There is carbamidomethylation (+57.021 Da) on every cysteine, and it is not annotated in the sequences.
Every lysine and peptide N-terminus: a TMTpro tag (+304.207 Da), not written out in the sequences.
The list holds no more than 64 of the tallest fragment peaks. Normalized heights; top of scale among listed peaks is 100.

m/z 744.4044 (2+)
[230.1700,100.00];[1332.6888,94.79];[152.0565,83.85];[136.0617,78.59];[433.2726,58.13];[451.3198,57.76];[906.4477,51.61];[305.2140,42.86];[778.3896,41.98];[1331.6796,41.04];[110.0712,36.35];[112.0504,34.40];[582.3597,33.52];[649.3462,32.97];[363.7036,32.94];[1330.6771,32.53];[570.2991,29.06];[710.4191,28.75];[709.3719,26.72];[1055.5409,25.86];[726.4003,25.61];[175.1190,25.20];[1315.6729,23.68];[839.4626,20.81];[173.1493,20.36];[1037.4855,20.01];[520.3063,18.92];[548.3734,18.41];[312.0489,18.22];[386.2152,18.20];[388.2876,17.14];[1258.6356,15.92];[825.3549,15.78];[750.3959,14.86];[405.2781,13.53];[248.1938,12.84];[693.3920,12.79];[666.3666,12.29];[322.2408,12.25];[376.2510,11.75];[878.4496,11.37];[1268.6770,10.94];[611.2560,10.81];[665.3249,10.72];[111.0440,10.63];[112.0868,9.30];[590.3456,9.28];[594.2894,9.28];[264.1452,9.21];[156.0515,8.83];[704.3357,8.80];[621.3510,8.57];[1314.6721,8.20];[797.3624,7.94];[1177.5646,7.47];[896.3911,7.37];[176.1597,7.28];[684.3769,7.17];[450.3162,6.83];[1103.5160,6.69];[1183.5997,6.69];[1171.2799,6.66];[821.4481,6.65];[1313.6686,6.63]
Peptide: QSEEQMK
Est. probability: 0.99
Modifications: only the fixed ones
Formula: C50[13C]14H108N12[15N]4O21S
Monoisotopic mass: 1486.7947 Da
Mass error: -0.3 ppm
Measured neutral mass: 1486.794 Da
Annotated peaks: 451.32 -> y1 | 582.36 -> y2 | 710.42 -> y3 | 839.46 -> y4 | 1055.54 -> y6 | 433.27 -> b1 | 520.31 -> b2 | 649.35 -> b3 | 778.39 -> b4 | 906.45 -> b5 | 1037.49 -> b6 | 693.39 -> y3-NH3 | 821.45 -> y4-H2O | 405.28 -> a1 | 621.35 -> a3 | 750.40 -> a4 | 878.45 -> a5 | 305.21 -> intact tag

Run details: The sample is from Homo sapiens. The proteins underwent trypsin digestion. Mass spectrometer: Orbitrap Exploris 480. Fragmentation method: HCD.